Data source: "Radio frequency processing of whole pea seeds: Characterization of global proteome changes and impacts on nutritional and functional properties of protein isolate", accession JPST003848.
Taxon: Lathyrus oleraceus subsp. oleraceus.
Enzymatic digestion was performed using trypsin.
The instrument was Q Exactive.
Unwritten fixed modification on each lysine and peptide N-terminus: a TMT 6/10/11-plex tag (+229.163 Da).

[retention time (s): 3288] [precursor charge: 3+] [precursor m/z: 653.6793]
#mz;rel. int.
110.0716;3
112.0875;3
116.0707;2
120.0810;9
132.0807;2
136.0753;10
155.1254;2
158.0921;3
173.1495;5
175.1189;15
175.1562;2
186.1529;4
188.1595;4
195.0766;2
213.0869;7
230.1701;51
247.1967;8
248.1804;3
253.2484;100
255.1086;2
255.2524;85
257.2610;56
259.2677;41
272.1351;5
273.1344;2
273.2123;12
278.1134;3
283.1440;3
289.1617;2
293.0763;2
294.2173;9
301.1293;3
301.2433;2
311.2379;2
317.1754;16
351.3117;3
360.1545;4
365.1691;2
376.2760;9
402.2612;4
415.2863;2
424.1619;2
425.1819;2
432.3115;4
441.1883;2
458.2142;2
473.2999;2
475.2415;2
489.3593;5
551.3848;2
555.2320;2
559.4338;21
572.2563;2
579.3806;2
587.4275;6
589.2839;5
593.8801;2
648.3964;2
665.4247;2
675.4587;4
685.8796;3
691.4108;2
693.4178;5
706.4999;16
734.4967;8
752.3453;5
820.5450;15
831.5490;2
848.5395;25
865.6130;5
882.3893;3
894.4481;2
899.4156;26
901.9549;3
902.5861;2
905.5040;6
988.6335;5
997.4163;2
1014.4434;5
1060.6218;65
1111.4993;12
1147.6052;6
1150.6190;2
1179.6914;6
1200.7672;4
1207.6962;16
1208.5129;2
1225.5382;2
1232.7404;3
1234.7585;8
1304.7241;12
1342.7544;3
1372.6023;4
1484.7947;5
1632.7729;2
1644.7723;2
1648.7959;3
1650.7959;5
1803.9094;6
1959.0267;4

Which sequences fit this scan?
- KFNPDFYNWNR	0.99

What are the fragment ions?
| m/z | ion |
|---|---|
| 112.0875 | immonium R-NH3 |
| 120.0810 | immonium F |
| 136.0753 | immonium Y |
| 158.0921 | y1-NH3 |
| 175.1189 | y1 |
| 230.1701 | whole tag |
| 272.1351 | y2-NH3 |
| 289.1617 | y2 |
| 294.2173 | b1^2 |
| 360.1545 | PDF internal |
| 425.1819 | FYN internal |
| 458.2142 | y3-NH3 |
| 473.2999 | b4^2 |
| 475.2415 | y3 |
| 559.4338 | a1 |
| 572.2563 | y4-NH3 |
| 587.4275 | b1 |
| 589.2839 | y4 |
| 685.8796 | b7^2 |
| 706.4999 | a2 |
| 734.4967 | b2 |
| 752.3453 | y5 |
| 820.5450 | a3 |
| 848.5395 | b3 |
| 882.3893 | y6-NH3 |
| 899.4156 | y6 |
| 997.4163 | y7-NH3 |
| 1014.4434 | y7 |
| 1060.6218 | b5 |
| 1111.4993 | y8 |
| 1179.6914 | a6 |
| 1207.6962 | b6 |
| 1208.5129 | y9-NH3 |
| 1225.5382 | y9 |
| 1372.6023 | y10 |
| 1484.7947 | b8 |
| 1959.0267 | p |

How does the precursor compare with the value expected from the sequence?
Referenced to the computed m/z of 653.6808, the error is -2.2 ppm.